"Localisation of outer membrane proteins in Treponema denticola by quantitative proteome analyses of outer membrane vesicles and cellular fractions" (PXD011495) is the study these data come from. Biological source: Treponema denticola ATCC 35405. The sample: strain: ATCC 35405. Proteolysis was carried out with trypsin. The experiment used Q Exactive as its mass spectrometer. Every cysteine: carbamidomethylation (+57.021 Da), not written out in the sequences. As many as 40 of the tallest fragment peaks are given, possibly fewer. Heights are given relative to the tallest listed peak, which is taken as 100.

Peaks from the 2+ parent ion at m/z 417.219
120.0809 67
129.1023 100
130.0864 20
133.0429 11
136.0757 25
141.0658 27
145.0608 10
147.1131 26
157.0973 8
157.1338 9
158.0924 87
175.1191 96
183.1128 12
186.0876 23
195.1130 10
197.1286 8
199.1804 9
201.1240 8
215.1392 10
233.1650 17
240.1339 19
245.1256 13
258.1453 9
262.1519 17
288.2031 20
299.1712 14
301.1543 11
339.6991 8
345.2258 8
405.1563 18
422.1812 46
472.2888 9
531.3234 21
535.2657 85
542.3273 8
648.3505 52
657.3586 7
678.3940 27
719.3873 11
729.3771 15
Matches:
1) NALLCSR 0.99
PTMs: only the fixed ones
Calculated mass: 832.4225 Da
Bonds covered: 6 of 6
Protein's organism: Treponema denticola
Precursor neutral mass: 832.423 Da
Residues whose order the peaks leave open: none
Ions assigned:
120.0809 67 ?
129.1023 100 ?
130.0864 20 ?
133.0429 11 Imm-C(cam)
136.0757 25 ?
141.0658 27 ?
145.0608 10 ?
147.1131 26 ?
157.0973 8 ?
157.1338 9 ?
158.0924 87 a_2
175.1191 96 y_1
183.1128 12 ?
186.0876 23 b_2
195.1130 10 ?
197.1286 8 ?
199.1804 9 ?
201.1240 8 ?
215.1392 10 ?
233.1650 17 ?
240.1339 19 ?
245.1256 13 y_2-NH3
258.1453 9 ?
262.1519 17 y_2
288.2031 20 ?
299.1712 14 b_3
301.1543 11 ?
339.6991 8 ?
345.2258 8 ?
405.1563 18 y_3-NH3
422.1812 46 y_3
472.2888 9 ?
531.3234 21 ?
535.2657 85 y_4
542.3273 8 ?
648.3505 52 y_5
657.3586 7 ?
678.3940 27 ?
719.3873 11 y_6
729.3771 15 ?